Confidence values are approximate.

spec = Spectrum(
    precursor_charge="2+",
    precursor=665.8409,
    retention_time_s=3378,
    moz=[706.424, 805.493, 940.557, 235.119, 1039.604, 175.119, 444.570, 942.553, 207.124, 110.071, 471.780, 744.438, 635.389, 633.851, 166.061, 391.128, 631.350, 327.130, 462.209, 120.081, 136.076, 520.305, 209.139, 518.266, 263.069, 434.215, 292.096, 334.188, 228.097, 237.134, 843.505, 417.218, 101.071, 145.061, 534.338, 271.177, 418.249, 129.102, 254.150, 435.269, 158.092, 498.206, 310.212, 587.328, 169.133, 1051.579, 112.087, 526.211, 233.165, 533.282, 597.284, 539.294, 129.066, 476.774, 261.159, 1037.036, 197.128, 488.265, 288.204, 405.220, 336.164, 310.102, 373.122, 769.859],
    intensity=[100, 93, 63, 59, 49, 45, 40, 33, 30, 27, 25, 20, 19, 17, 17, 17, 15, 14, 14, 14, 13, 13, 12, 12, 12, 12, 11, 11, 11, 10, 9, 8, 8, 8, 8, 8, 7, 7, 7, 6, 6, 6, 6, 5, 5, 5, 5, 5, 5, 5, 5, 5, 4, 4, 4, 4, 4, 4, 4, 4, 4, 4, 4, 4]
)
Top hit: M[+15.9949]DQPVLLTGAGGR (very strong)
Molecular formula: C55H95N17O19S; Mass error: -2.9 ppm; Share of listed intensity explained: 25%; Taxon: Haloferax volcanii; Precursor neutral mass: 1329.667 Da; Residues whose order the peaks leave open: M1-D2, G9-G12
Annotated peaks: [(101.07, "imm. Q"), (112.09, "imm. R-NH3"), (158.09, "y1-NH3+"), (175.12, "y1+"), (263.07, "b2+"), (310.21, "internal PVL"), (327.13, "b3-CH4SO+"), (373.12, "b3-H2O+"), (391.13, "b3+"), (417.22, "y5+"), (518.27, "y6+"), (631.35, "y7+"), (744.44, "y8+"), (843.51, "y9+"), (940.56, "y10+"), (1051.58, "y11-NH3+")]

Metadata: Taxon: Haloferax volcanii. Sample conditions: material: cytoplasmic extract, nickel affinity eluate; extract: His6-tag co-affinity isolation, tryptic digest. Proteolysis: trypsin. Instrument used: LTQ Orbitrap Velos. Fragmentation used: HCD.